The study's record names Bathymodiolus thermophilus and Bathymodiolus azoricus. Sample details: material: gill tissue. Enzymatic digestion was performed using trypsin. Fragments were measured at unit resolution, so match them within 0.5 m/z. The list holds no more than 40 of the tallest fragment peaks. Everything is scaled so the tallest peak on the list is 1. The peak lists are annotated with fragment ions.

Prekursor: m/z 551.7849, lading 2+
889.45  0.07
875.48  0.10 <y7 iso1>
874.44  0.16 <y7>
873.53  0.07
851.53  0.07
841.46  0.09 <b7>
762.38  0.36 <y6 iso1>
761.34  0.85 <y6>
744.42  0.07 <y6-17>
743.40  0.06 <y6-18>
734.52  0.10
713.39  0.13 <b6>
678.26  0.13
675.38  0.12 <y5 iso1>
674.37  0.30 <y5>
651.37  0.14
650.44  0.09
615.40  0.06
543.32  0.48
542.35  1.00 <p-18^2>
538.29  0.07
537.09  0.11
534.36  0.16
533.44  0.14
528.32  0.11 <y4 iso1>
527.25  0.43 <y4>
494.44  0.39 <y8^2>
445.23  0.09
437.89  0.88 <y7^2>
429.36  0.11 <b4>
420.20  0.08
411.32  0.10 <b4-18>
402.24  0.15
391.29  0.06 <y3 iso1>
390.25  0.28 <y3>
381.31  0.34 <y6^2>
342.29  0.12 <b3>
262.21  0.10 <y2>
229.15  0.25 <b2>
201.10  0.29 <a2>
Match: DLLSFHQSR [confident, 99%]
Molecular formula: C48H75N15O15 | Monoisotopic mass: 1101.5567 Da | Precursor mass error: -1.3 ppm | Cleavages seen: 7 of 8